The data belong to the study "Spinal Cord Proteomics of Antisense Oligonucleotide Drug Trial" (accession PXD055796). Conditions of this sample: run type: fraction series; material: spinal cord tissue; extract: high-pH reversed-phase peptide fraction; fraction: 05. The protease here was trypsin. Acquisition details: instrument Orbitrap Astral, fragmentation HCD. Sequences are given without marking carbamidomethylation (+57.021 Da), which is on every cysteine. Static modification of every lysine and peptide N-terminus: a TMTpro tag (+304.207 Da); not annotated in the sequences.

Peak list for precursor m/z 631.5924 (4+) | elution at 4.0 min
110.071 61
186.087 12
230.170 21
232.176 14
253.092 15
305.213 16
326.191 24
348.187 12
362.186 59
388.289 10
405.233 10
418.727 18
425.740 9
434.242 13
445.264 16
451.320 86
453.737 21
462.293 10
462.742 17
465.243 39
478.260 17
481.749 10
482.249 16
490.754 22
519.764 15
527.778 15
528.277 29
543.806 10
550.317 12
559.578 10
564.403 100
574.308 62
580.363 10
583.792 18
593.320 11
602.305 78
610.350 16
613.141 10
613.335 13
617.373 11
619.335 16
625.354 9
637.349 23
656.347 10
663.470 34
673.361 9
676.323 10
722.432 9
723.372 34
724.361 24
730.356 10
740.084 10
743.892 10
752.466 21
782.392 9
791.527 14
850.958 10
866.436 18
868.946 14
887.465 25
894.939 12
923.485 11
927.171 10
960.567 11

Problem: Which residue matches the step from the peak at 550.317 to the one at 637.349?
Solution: Delta = 87.032; match: serine (S) (residue mass 87.032).

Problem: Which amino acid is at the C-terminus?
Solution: Lysine, symbol K.

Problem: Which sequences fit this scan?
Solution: SGTSIPLHDHPGMHGMLK (prob. 99%)

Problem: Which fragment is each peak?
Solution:
mz,ion
110.071,imm. H
305.213,tag ion
445.264,y5++
451.320,y1
550.317,b3
564.403,y2
619.335,b4-H2O
637.349,b4
656.347,y9++
752.466,y4
782.392,y11++
887.465,y13++
960.567,b7

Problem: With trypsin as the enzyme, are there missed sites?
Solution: No site was missed.